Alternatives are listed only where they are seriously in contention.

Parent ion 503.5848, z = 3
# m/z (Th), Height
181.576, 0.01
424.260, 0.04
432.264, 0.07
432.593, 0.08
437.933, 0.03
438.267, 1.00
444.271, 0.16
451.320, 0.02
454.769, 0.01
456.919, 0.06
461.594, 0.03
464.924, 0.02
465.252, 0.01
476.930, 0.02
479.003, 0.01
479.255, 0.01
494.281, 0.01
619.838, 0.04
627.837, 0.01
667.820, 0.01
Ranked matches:
* [TMTpro]-RNS[Phospho]S[Phospho]LVGRR (weak, 60%)
Observed mass: 1507.733 Da
Peaks accounted for: 667.820 b(8)^2

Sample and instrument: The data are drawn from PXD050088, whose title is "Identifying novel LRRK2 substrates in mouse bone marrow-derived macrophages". The origin of the sample is Mus musculus. Experimental condition: material: bone marrow-derived macrophages. The proteins underwent trypsin digestion. The instrument was Orbitrap Eclipse, and the fragmentation method was CID.